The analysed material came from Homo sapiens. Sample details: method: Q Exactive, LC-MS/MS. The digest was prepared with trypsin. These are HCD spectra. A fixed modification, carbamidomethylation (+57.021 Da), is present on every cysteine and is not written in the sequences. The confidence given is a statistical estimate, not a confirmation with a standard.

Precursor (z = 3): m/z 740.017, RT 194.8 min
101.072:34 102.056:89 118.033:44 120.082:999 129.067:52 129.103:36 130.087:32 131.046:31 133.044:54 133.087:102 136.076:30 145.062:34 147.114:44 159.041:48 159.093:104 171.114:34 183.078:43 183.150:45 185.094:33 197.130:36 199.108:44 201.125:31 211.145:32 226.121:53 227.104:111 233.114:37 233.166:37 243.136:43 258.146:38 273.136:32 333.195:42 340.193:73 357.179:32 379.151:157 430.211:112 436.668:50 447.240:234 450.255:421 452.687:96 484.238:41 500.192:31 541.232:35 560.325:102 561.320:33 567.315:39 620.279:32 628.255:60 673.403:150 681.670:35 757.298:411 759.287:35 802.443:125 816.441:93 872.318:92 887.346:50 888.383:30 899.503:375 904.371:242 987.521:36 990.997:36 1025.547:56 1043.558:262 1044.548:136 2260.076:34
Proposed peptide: [+43.0058]-DPQNCQEFLGSPELINWK 99%
Modifications: carbamylation on the N-terminus | Calculated mass: 2217.0161 Da | Explained intensity: 69% | Bond coverage: 9 of 17 | Protein match: Glycine N-acyltransferase (GLYAT, Q6IB77) | Protein positions: 82-99 | Precursor neutral mass: 2217.029 Da | Order not shown by the fragments: P2-L9, G10-S11
Annotated peaks: 147.11 y1, 333.20 y2, 447.24 y3, 560.33 y4, 673.40 y5, 802.44 y6, 899.50 y7, 450.26 y7^2, 1043.56 y9, 159.04 b1, 129.10 y1-H2O, 130.09 y1-NH3, 430.21 y3-NH3, 1025.55 y9-H2O, 131.05 a1, 145.06 int GS, 171.11 int LG, 185.09 int SP, 199.11 int PE-CO, 226.12 int PQ, 227.10 int PE, 243.14 int EL, 258.15 int LGS, 500.19 int PQNC, 567.32 int PELIN, 628.26 int PQNCQ, 757.30 int PQNCQE, 101.07 imm(Q), 102.06 imm(E), 120.08 imm(F), 133.04 imm(C(cam)), 159.09 imm(W)